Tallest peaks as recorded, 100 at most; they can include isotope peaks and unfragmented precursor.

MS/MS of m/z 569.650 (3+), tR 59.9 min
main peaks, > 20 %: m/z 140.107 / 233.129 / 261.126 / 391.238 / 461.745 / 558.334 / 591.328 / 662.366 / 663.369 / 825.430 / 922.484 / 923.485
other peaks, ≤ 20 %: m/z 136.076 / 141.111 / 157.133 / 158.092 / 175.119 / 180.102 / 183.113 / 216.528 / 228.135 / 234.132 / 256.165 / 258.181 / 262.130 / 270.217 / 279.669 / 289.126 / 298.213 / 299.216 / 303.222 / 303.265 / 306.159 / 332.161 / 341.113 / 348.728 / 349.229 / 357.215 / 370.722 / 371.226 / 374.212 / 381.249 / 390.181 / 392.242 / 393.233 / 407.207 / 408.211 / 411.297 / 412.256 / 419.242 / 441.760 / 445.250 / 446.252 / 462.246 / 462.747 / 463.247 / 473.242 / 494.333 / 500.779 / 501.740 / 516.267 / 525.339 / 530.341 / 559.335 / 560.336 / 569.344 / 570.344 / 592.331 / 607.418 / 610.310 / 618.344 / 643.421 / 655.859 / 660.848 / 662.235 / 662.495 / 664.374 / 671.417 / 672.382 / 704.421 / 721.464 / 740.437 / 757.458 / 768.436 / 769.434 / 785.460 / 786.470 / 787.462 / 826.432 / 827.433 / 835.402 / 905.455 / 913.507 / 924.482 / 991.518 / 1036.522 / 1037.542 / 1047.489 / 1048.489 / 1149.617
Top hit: IM(ox)LK(prop)LNPYAK(prop)TMR
Confidence: very likely, 90%
Chemical formula: C77H131N19O20S2; Explained intensity: 77%; Bonds covered: 11 of 12; From protein: Large ribosomal subunit protein uL4 (RPL4, P36578); Taxon: Homo sapiens; Measured neutral mass: 1705.928 Da
Assigned peaks: 136.076 imm(Y), 158.092 y_1-NH3, 175.119 y_1, 228.135 int(LN), 233.129 a_2, 234.132 a_2 iso1, 256.165 int(AK(prop)), 261.126 b_2, 262.130 b_2 iso1, 270.217 int(LK(prop)-CO), 279.669 b_4++, 298.213 int(LK(prop)), 299.216 int(LK(prop)) iso1, 306.159 y_2, 332.161 int(PYA), 357.215 int(AK(prop)T), 374.212 b_3, 390.181 y_3-NH3, 393.233 b_6++, 407.207 y_3, 408.211 y_3 iso1, 411.297 int(LK(prop)L), 412.256 int(K(prop)LN), 441.760 b_7++, 445.250 y_10+++, 461.745 y_7++, 462.246 y_7++ iso1, 462.747 y_7++ iso2, 463.247 y_7++ iso3, 494.333 b_4-CH4SO, 525.339 int(LK(prop)LN), 530.341 a_4, 558.334 b_4, 559.335 b_4 iso1, 560.336 b_4 iso2, 591.328 y_4, 592.331 y_4 iso1, 607.418 b_5-CH4SO, 643.421 a_5, 662.366 y_5, 663.369 y_5 iso1, 664.374 y_5 iso2, 671.417 b_5, 721.464 b_6-CH4SO, 768.436 b_6-NH3, 769.434 b_6-NH3 iso1, 785.460 b_6, 786.470 b_6 iso1, 825.430 y_6, 826.432 y_6 iso1, 827.433 y_6 iso2, 905.455 y_7-NH3, 922.484 y_7, 923.485 y_7 iso1, 924.482 y_7 iso2, 1036.522 y_8, 1149.617 y_9

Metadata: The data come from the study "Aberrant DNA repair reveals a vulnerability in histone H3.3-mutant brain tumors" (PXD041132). Source species: Homo sapiens. Enzymatic digestion was performed using trypsin. Instrument: Q Exactive HF; fragmentation: HCD.